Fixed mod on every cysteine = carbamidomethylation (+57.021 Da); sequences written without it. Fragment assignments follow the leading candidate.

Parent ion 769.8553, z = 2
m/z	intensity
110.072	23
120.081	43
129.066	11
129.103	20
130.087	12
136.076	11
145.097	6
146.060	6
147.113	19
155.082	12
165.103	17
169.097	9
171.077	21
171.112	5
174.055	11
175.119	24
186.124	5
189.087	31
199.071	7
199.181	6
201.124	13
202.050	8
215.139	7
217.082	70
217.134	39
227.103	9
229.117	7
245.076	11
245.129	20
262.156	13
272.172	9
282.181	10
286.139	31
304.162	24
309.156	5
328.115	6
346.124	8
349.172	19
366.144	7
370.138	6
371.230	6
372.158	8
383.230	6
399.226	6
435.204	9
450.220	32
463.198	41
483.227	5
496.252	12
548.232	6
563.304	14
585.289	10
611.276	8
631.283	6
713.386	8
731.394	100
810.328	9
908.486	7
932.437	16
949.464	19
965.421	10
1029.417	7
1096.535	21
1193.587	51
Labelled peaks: 147.113 is y1 +K; 349.172 is y3 +SD; 450.220 is y4 +T; 563.304 is y5 +L; 731.394 is y7 +PA; 949.464 is y8 +W(diox); 1096.535 is y9 +F; 1193.587 is y10 +P; 217.082 is b2 +TD; 346.124 is b3 +E; 129.103 is y1-H2O; 130.087 is y1-NH3; 713.386 is y7-H2O; 932.437 is y8-NH3; 199.071 is b2-H2O; 328.115 is b3-H2O; 189.087 is a2; 169.097 is PA internal; 215.139 is LT internal; 217.134 is PF-CO internal; 227.103 is EP internal; 245.076 is DE internal; 245.129 is PF internal; 282.181 is PAL internal; 366.144 is FW(diox) internal; 383.230 is PALT internal; 463.198 is PFW(diox) internal; 585.289 is PALTSD internal; 120.081 is immonium F
Putative peptide: TDEPFW(diox)PALTSDK, 0.90
PTMs: dioxidation on W6; Calculated mass: 1537.6937 Da; Precursor error: +1.6 ppm; Share of listed intensity explained: 64%; Bonds covered: 9 of 12; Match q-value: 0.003; From protein: Uncharacterized protein CG16817 (LOC118262383, A0A9R0CU79); Position in protein: 87-99; Species: Spodoptera frugiperda; Precursor neutral mass: 1537.696 Da

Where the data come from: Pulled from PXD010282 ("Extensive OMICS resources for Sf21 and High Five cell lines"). Species listed for the study: Spodoptera frugiperda and Trichoplusia ni. Proteolysis was carried out with trypsin. Fragments with a clear isotope pattern were recalculated as singly charged ions.